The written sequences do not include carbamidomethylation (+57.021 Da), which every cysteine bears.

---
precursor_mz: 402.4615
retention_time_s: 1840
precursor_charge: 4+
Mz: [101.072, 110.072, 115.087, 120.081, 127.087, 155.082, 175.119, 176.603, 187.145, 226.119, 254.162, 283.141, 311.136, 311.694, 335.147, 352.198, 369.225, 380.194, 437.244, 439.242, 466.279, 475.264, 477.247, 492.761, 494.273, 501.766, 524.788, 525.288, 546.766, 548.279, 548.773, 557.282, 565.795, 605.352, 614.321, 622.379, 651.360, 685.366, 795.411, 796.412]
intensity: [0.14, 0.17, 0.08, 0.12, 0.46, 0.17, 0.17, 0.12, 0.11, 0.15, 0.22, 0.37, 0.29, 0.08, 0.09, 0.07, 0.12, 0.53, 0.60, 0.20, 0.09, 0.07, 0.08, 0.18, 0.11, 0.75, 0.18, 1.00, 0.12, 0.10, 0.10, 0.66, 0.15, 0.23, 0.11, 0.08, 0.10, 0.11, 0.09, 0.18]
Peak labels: 175.119 -> y1 | 369.225 -> y3 | 622.379 -> y5 | 311.694 -> y5 2+ | 437.244 -> y8 2+ | 501.766 -> y9 2+ | 565.795 -> y10 2+ | 614.321 -> y11 2+ | 226.119 -> b2 | 283.141 -> b3 | 380.194 -> b4 | 477.247 -> b5 | 254.162 -> y2-H2O | 352.198 -> y3-NH3 | 176.603 -> y3-NH3 2+ | 605.352 -> y5-NH3 | 557.282 -> y10-NH3 2+ | 127.087 -> GP-CO internal | 155.082 -> GP internal | 101.072 -> Imm-Q | 110.072 -> Imm-H
Candidates, best first: {"PQGPPQQ[+0.9840]GGHPRPPR": "confident"}
PTMs: deamidation on Q7 | Matched intensity: 62% | Cleavages seen: 9 of 14 | Measured neutral mass: 1605.817 Da | Stretches of unproven order: P1-Q2, G8-H10, P11-R12

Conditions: The sample was taken from Homo sapiens. Saliva lysed in guanidine/TCEP/chloroacetamide, heated, sonicated, digested with LysC and trypsin, C18 Sep-Pak desalted; 2 h nano-LC on 50 cm C18 column, Q Exactive HF, positive mode, top12 DDA HCD. Sample details: material: stimulated saliva; extract: LysC and trypsin digest; method: nano-LC C18 reversed phase, Q Exactive HF, top12 DDA HCD. Proteins were digested with trypsin. Fragmentation by HCD.